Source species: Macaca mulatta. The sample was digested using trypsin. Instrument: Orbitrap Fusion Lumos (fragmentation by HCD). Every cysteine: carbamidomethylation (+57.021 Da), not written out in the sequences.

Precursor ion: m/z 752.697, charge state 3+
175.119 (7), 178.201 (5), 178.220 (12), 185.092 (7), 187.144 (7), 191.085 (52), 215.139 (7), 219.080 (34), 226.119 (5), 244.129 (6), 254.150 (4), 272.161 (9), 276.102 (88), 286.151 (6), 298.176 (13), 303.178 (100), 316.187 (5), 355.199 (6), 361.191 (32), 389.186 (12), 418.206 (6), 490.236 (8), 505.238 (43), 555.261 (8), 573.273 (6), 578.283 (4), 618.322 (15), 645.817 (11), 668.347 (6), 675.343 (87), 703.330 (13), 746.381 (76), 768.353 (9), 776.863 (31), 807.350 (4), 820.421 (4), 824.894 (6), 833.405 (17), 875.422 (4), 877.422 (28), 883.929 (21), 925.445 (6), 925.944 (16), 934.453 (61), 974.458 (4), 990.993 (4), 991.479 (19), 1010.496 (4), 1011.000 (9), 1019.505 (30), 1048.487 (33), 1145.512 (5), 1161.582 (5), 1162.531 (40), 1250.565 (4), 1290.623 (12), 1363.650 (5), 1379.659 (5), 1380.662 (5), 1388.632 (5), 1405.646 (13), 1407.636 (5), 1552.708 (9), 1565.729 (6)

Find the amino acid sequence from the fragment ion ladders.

With m/z 752.697 and charge 3+, the precursor has a neutral mass of 2255.069 Da.

The y ions, taken from the C-terminus, build up from water plus a proton (19.018):
y1 175.119: +156.101 = R
y2 303.178: +128.059 = Q
y3 418.206: +115.028 = D
y4 505.238: +87.032 = S
y5 618.322: +113.084 = L/I
y6 675.343: +57.021 = G
y7 746.381: +71.038 = A
y8 877.422: +131.041 = M
y10 1048.487: +171.065 = a gap (could be G + N, in either order)
y11 1162.531: +114.044 = N
y12 1290.623: +128.092 = K
y13 1405.646: +115.023 = D
y14 1552.708: +147.062 = F
Gap from the last y ion to MH+: 703.37 = a gap (residues unknown)

b-ion series, N-terminus onward, starting at 1.007 (a proton):
b2 219.080: +218.073 = a gap (could be A + M(+15.99), or M + S, in either order)
b3 276.102: +57.022 = G
b4 389.186: +113.084 = L/I
b5 490.236: +101.050 = T
b(n) 1379.659: +889.423 = a gap (residues unknown)

Across the two ladders, b 490.236 to the complement of y 1552.708: 214.14 = a gap (could be L/I + T, in either order)

Reading, N- to C-terminus: [gap 218.073]GLT[gap 214.14]FDKN[gap 171.065]MAGLSDQR (unresolved stretches are given as masses). Any L could be I.

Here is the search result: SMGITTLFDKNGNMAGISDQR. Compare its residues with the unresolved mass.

218.073 = SM (calculated 218.073)
214.14 = TL (calculated 214.132)
171.065 = GN (calculated 171.064)
Calculated mass 2255.067 Da; observed 2255.069 Da.

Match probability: 0.99
Peaks accounted for: 175.119 y1, 187.144 int. IT-28, 191.085 a2, 215.139 int. IT, 219.080 b2, 244.129 int. DK, 254.150 int. GIT-18, 272.161 int. GIT, 276.102 b3, 286.151 y2-17, 298.176 int. ITT-18, 303.178 y2, 316.187 int. ITT, 361.191 a4, 389.186 b4, 418.206 y3, 490.236 b5, 505.238 y4, 573.273 b6-18, 618.322 y5, 645.817 y12^2, 675.343 y6, 703.330 y13^2, 746.381 y7, 768.353 y14-17^2, 776.863 y14^2, 824.894 y15-17^2, 833.405 y15^2, 875.422 y16-17^2, 877.422 y8, 883.929 y16^2, 925.445 y17-18^2, 925.944 y17-17^2, 934.453 y17^2, 990.993 y18^2, 1010.496 y19-18^2, 1011.000 y19-17^2, 1019.505 y19^2, 1048.487 y10, 1145.512 y11-17, 1162.531 y11, 1290.623 y12, 1379.659 b13, 1380.662 b13 13C, 1388.632 y13-17, 1405.646 y13, 1552.708 y14